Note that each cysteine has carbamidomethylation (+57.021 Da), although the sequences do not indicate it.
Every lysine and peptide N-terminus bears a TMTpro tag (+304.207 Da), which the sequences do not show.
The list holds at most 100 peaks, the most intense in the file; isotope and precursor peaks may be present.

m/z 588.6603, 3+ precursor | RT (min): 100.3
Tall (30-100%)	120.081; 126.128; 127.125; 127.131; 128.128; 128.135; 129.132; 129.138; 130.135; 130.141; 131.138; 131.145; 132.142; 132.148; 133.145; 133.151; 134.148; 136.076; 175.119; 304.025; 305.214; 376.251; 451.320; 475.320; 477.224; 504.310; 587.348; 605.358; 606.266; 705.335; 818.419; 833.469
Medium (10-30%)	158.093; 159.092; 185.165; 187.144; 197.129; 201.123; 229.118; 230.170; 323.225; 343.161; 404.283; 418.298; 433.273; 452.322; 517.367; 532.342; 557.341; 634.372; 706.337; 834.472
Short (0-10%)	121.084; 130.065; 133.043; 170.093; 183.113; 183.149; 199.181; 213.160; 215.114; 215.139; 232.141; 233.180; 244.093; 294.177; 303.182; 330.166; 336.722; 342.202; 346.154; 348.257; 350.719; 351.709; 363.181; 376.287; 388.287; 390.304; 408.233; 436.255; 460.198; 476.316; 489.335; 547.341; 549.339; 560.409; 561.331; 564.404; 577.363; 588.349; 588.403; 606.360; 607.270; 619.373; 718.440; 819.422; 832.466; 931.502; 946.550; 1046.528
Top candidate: AGATLDILVENMGR [0.99]
Modifications: only the fixed ones; Molecular formula: C69[13C]7H131N19[15N]2O24S; Monoisotopic mass: 1762.9572 Da; Explained intensity: 70%; Bonds covered: 13 of 13; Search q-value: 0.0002; Observed mass: 1762.959 Da
Fragment annotation: 175.119 = y1 +R; 232.141 = y2 +G; 363.181 = y3 +M; 477.224 = y4 +N; 606.266 = y5 +E; 705.335 = y6 +V; 818.419 = y7 +L; 931.502 = y8 +I; 1046.528 = y9 +D; 376.251 = b1 +A; 433.273 = b2 +G; 504.310 = b3 +A; 605.358 = b4 +T; 718.440 = b5 +L; 833.469 = b6 +D; 946.550 = b7 +I; 158.093 = y1-NH3; 215.114 = y2-NH3; 346.154 = y3-NH3; 460.198 = y4-NH3; 348.257 = a1; 476.316 = a3; 577.363 = a4; 330.166 = TLD internal; 342.202 = LDI internal; 343.161 = VEN internal; 305.214 = intact tag; 126.128 = reporter; 127.125 = reporter; 127.131 = reporter; 128.128 = reporter; 128.135 = reporter; 129.132 = reporter; 129.138 = reporter; 130.135 = reporter; 130.141 = reporter; 131.138 = reporter; 131.145 = reporter; 132.142 = reporter; 132.148 = reporter; 133.145 = reporter; 133.151 = reporter; 134.148 = reporter; 606.360 = b4 13C; 607.270 = y5 13C; 706.337 = y6 13C; 819.422 = y7 13C; 834.472 = b6 13C

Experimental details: Sampled organism(s): Rattus norvegicus. Experimental condition: strain: Wistar (RjHan:WI), male; material: liver; fraction: 1. The peptides result from digestion with trypsin. Fragmentation by HCD; spectra measured on Q Exactive HF.